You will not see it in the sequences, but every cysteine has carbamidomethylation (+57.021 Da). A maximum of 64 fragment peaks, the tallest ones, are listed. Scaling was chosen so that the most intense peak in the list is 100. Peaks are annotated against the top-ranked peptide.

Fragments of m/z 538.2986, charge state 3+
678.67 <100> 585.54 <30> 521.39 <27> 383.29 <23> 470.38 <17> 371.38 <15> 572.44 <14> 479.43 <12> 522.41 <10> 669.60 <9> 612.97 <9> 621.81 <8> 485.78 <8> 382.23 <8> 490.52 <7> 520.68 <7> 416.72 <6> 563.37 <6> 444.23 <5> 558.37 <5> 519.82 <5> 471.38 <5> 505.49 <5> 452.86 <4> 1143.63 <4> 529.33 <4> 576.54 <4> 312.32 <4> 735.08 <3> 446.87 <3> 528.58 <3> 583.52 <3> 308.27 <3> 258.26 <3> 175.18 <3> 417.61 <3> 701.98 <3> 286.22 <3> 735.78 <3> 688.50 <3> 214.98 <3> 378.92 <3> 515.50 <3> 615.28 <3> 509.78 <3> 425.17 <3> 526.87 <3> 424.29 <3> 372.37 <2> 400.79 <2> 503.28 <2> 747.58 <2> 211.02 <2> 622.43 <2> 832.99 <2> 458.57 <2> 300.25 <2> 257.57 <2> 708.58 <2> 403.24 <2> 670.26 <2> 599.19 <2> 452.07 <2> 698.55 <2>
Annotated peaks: 175.18 -> y1+, 371.38 -> y3+, 470.38 -> y4+, 583.52 -> y5+, 698.55 -> y6+, 585.54 -> y10++, 678.67 -> y11++, 735.08 -> y12++, 258.26 -> b3+, 444.23 -> b4+, 400.79 -> b7++, 1143.63 -> b10+, 572.44 -> b10++, 621.81 -> b11++, 669.60 -> y11-H2O++, 612.97 -> b11-H2O++, 372.37 -> y3+ M+1, 471.38 -> y4+ M+1
Best hit: SGIWSIRDDLVVPR
Certainty: very strong, 99%
PTMs: none
Elemental formula: C72H117N21O21
Theoretical neutral mass: 1611.8733 Da
Matched intensity: 52%
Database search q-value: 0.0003
Observed mass: 1611.874 Da

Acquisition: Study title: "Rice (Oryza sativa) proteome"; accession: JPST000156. The origin of the sample is Oryza sativa. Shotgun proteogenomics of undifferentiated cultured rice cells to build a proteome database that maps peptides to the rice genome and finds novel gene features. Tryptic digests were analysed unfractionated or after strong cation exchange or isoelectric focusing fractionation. Sample details: material: undifferentiated cultured cells; extract: tryptic digest. For digestion, trypsin was used. MS instrument: LTQ Orbitrap. Low-resolution MS/MS; allow 0.5 m/z on fragment masses.